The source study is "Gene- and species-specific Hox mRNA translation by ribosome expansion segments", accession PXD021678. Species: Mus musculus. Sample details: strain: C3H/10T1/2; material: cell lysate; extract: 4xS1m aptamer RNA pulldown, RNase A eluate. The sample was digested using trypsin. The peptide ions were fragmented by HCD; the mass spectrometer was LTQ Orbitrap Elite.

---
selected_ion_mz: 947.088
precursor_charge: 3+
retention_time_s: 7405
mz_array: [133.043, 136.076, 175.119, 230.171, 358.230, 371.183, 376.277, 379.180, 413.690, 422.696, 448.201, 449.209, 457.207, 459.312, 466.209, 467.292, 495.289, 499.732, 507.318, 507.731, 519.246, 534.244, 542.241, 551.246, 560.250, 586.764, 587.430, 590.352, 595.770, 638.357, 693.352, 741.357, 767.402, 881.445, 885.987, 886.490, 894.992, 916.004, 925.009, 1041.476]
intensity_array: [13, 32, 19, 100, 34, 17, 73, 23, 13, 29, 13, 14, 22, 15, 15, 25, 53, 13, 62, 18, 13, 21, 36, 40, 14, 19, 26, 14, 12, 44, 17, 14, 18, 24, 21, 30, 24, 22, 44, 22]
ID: [TMT6plex]-QHM[Oxidation]DSSTSAASSSNYC[Carbamidomethyl]NQMMK[TMT6plex]
Reliability: very high, 99%
Molecular formula: C107[13C]8H185N31[15N]2O42S4; Monoisotopic mass: 2838.2447 Da; From protein: Ribonuclease pancreatic (RNASE1, P61823); Protein positions: 37-57; Protein's organism: Bos taurus; Neutral mass: 2838.242 Da; Order not shown by the fragments: M3-D4, T7-S8, A10-Q18
Labelled peaks: immonium C(cam) (133.043) | immonium Y (136.076) | tag ion (230.171) | b1 (358.230) | y1 (376.277) | b4 2+ (379.180) | b5-H2O 2+ (413.690) | b5 2+ (422.696) | b6-H2O 2+ (457.207) | b6 2+ (466.209) | a2 (467.292) | b2 (495.289) | y2 (507.318) | b7-H2O 2+ (507.731) | b8-H2O 2+ (551.246) | b8 2+ (560.250) | b9-H2O 2+ (586.764) | b9 2+ (595.770) | y3 (638.357) | b4-CH4SO (693.352)